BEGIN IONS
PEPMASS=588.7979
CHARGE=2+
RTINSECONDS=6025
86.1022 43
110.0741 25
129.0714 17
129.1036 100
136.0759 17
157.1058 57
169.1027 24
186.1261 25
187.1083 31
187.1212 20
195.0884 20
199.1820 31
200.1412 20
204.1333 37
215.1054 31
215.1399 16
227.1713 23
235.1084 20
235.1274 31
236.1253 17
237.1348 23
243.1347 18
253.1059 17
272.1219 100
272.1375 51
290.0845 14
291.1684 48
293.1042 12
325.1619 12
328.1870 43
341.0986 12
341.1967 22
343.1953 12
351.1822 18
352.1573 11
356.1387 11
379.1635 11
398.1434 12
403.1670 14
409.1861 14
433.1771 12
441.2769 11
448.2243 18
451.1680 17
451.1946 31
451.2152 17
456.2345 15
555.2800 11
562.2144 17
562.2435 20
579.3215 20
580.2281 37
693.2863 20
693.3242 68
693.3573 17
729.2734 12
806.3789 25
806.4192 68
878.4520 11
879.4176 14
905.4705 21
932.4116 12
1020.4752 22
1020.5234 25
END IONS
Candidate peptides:
1. GVDVIIEC[+57.0215]SGK | 0.50
2. GVDVILEC[+57.0215]SGK | 0.50
Fragment annotation under the best match: 129.10 [a2], 272.12 [b3], 693.32 [y6], 806.42 [y7], 291.17 [y3], 328.19 [internal-DVI], 204.13 [y2], 580.23 [y5], 451.19 [y4], 187.11 [y2-NH3], 1020.52 [y9], 905.47 [y8]

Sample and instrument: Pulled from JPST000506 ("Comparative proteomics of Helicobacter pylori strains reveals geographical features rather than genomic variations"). Conditions of this sample: organism: Helicobacter pylori. Enzyme: trypsin.